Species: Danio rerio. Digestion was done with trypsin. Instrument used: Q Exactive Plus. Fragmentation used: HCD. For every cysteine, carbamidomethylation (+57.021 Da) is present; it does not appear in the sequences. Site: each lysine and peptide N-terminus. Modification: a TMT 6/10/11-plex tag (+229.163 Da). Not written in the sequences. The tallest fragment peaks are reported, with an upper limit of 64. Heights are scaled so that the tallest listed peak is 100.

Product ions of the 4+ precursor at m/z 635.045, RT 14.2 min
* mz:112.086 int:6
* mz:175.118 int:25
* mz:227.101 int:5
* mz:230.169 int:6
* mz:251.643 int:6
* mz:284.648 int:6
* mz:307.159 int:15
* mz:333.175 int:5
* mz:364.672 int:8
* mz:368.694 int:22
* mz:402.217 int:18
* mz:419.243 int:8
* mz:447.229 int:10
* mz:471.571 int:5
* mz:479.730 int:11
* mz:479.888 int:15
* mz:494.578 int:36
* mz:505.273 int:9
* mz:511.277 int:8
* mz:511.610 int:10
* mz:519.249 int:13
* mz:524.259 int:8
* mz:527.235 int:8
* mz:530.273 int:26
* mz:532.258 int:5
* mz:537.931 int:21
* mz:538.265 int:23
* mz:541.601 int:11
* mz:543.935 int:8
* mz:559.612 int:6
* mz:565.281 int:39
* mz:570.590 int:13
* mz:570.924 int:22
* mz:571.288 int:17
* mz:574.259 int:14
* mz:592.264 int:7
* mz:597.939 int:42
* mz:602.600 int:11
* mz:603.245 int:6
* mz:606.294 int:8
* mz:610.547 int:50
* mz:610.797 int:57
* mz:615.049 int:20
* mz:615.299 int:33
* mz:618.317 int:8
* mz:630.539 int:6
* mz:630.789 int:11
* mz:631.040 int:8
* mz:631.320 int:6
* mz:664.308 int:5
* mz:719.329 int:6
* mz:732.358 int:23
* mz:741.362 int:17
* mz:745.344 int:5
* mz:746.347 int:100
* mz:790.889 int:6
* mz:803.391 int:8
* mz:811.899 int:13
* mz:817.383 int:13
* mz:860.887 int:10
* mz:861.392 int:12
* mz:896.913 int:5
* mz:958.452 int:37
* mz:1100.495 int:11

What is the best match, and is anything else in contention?
GDQTDAPADRRS[Phospho]PENVSQER
Estimated probability: 99%

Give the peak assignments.
746.347	b5
610.797	prec-H3PO4(4+) isotope
610.547	prec-H3PO4(4+)
597.939	y15(3+)
958.452	y8
530.273	b3
175.118	y1
732.358	y6
402.217	b2
741.362	b12-H3PO4(2+)
479.888	y11(3+)
574.259	y14(3+)
811.899	y14-H3PO4(2+)
817.383	b6
519.249	y4
861.392	y14(2+) isotope
602.600	b14(3+)
630.789	prec-NH3(4+)
1100.495	b9
479.730	y8(2+)
860.887	y14(2+)
618.317	y5
527.235	b12(3+)
631.040	prec-NH3(4+) isotope
630.539	prec-H2O(4+)
112.086	immonium R-NH3
230.169	cleaved tag
631.320	b4
719.329	y11(2+)
471.571	b11(3+)
227.101	internal-PE